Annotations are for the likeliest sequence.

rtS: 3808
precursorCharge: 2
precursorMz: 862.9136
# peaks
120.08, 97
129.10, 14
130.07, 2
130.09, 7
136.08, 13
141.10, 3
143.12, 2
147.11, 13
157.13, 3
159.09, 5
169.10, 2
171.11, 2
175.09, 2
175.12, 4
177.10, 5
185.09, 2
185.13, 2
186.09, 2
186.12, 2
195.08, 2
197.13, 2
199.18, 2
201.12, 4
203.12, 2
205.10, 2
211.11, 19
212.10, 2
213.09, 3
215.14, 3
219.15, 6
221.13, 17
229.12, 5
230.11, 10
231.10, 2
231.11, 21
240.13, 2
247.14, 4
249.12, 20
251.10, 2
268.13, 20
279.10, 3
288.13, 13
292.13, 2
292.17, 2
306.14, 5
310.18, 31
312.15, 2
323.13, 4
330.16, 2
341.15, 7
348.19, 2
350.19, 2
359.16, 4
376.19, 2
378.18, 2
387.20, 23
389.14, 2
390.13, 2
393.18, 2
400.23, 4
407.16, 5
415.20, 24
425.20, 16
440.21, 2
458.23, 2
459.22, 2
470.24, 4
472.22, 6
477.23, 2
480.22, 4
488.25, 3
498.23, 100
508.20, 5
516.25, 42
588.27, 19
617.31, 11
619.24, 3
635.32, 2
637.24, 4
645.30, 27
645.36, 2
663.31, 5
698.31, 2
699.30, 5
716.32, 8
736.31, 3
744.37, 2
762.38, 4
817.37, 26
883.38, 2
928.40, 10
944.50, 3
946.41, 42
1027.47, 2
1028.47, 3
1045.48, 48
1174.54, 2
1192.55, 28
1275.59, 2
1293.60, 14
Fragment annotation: y1 147.11; y2 310.18; y3 425.20; y4 588.27; y5 716.32; y6 817.37; y7 946.41; y8 1045.48; y9 1192.55; y10 1293.60; y1-H2O 129.10; y1-NH3 130.09; y2-H2O 292.17; y5-H2O 698.31; y5-NH3 699.30; y7-H2O 928.40; y8-H2O 1027.47; y9-H2O 1174.54; y10-H2O 1275.59; b2-NH3 211.11; b3-NH3 268.13; b4-NH3 415.20; b5-NH3 516.25; b6-NH3 663.31; b7-NH3 762.38; internal GF-CO 177.10; internal VE-CO 201.12; internal GF 205.10; internal TQ-H2O 212.10; internal ET-H2O 213.09; internal FV-CO 219.15; internal FT-CO 221.13; internal VE 229.12; internal TQ 230.11; internal ET 231.10; internal FT-H2O 231.11; internal FV 247.14; internal FT 249.12; internal YD-CO 251.10; internal YD 279.10; internal GFT-H2O 288.13; internal QY 292.13; internal GFT 306.14; internal VET-H2O 312.15; internal VET 330.16; internal ETQ-H2O 341.15; internal TFV 348.19; internal ETQ 359.16; internal FVE 376.19; internal TQY 393.18; internal QYD 407.16; internal VETQ 458.23; internal TFVE 477.23; internal TQYD 508.20; F immonium 120.08; Y immonium 136.08
Best hit: INGFTFVETQYDYK - secure, 98%
Molecular formula: C81H113N17O25
Calculated monoisotopic mass: 1723.8094 Da
Precursor mass error: +1.9 ppm
Matched intensity: 72%
Bond coverage: 10 of 13
Order not shown by the fragments: I1-F4

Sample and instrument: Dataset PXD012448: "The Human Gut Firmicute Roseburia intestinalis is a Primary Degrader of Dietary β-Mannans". Source species: Roseburia intestinalis L1-82. Sample conditions: strain: L1-82; genome: PRJNA30005; medium: YCFA with 0.5% glucose; time: mid-exponential phase. Enzymatic digestion was performed using trypsin. Data were collected with HCD fragmentation on Q Exactive.